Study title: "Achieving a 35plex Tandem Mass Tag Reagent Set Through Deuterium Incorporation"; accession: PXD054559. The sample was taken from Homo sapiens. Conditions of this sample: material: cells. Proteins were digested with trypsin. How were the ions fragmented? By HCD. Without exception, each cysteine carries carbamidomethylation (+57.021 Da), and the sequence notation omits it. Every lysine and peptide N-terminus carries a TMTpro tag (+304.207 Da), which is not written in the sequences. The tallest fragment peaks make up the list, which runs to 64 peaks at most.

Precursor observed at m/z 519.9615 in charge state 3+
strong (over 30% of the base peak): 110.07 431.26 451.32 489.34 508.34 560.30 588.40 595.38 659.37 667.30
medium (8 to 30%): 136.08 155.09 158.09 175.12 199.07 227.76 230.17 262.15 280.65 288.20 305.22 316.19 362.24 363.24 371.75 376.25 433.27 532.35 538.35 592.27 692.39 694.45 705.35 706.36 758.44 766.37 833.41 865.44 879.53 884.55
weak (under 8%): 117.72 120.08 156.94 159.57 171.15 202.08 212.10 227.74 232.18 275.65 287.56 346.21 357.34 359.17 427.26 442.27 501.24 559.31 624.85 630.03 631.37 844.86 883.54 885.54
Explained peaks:
110.07	Imm-H
158.09	y_1-17
175.12	y_1
262.15	y_2
305.22	whole tag
363.24	b_4^2
376.25	b_1
427.26	b_5^2
489.34	b_2
588.40	b_3
592.27	y_5
692.39	b_10^2
705.35	y_6
833.41	y_7
Potential peptides:
#1 ALVHQLSNESR - 99%
Mods: only the fixed ones | Precursor error: +2.0 ppm | Intensity explained: 30% | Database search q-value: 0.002 | Precursor neutral mass: 1556.863 Da | Order not shown by the fragments: S7-E9